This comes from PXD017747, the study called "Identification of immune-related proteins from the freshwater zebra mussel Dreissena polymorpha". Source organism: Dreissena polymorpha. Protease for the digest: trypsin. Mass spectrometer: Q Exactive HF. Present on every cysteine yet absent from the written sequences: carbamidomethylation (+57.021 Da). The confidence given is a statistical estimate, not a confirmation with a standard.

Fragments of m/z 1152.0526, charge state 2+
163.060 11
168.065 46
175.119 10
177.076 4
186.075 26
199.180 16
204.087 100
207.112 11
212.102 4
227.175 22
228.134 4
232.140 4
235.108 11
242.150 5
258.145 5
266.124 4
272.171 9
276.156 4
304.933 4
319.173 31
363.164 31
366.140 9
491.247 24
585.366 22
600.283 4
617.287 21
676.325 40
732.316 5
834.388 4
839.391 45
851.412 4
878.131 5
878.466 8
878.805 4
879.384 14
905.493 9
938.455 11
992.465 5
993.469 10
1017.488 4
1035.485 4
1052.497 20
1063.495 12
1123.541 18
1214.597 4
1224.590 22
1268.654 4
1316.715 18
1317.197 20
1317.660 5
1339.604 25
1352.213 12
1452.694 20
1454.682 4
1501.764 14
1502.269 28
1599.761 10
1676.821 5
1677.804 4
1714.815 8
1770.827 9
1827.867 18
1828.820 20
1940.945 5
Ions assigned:
- 276.156: y2 +EK
- 491.247: y5 +GAS
- 676.325: y7 +GQ
- 839.391: y8 +Y
- 938.455: y9 +V
- 1052.497: y10 +N
- 1123.541: y11 +A
- 1224.590: y12 +T
- 1339.604: y13 +D
- 1452.694: y14 +L
- 1599.761: y15 +F
- 1770.827: y17 +GN
- 1827.867: y18 +G
- 235.108: b2 +YA
- 363.164: b3 +Q
- 851.412: b8
- 1940.945: b19
- 258.145: y2-18
- 1035.485: y10-17
- 834.388: b8-17
- 207.112: a2
- 228.134: int(LGG)
Shortlist: {"YAQLGGNFLDTANVYGQGASEK": "99%"}
PTMs: none; Mass error: +1.8 ppm; Explained intensity: 38%; Bond coverage: 16 of 21; Neutral mass: 2302.091 Da